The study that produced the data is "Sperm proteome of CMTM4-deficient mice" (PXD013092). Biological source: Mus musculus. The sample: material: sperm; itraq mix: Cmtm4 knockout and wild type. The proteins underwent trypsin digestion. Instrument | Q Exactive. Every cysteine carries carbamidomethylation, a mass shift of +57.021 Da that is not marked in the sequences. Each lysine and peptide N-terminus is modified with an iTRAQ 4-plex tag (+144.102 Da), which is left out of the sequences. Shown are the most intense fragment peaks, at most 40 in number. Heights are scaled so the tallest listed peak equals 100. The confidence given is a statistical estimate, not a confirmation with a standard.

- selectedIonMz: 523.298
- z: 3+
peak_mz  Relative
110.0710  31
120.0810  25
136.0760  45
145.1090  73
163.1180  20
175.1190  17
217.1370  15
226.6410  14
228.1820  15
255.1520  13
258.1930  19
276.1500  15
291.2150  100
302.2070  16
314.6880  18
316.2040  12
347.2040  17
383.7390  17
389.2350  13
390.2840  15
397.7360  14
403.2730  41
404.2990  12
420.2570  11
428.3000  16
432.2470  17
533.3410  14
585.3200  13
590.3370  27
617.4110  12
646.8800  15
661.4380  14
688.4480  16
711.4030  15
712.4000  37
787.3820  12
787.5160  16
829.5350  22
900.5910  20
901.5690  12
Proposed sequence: MIMQDKLEK
Estimated confidence: 0.90
Next best: nothing close
Modifications: only the fixed ones
Theoretical neutral mass: 1566.8839 Da
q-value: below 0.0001
Measured neutral mass: 1566.872 Da
Order not shown by the fragments: M3-D5
Annotation:
ion	m/z
cleaved tag	145.11
b1	276.15
y1	291.22
b2	389.24
y4(2+)	403.27
y2	420.26
y3	533.34
y7(2+)	590.34
y8(2+)	646.88